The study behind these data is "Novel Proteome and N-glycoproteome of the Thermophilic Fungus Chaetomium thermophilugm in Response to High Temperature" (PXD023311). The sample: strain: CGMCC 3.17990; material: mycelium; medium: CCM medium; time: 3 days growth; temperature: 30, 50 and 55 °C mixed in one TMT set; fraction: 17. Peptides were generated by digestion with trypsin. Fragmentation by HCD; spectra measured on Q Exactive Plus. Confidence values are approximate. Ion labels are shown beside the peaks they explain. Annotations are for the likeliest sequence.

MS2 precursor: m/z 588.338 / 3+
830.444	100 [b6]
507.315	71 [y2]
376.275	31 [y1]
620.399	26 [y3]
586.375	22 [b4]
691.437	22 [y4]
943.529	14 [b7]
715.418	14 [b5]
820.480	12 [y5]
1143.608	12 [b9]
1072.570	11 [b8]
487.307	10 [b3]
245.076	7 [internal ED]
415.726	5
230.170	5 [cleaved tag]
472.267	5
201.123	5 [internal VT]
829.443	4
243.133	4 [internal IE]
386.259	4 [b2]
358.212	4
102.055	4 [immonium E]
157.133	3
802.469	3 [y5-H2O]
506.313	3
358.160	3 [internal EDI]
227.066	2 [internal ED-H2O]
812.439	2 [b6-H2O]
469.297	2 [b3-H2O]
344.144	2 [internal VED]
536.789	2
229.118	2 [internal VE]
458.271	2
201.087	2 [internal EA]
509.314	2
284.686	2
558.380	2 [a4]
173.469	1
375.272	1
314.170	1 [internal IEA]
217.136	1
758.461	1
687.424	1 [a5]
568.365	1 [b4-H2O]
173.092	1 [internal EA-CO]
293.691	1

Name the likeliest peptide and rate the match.
(tmt)-GVTVEDIEAIMK(tmt)
Confidence in the match: firm, 99%

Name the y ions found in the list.
y1, y2, y3, y4 and y5.

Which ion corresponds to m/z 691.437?
m/z 691.437 = y4; the last 4 residues (AIMK), charge 1+.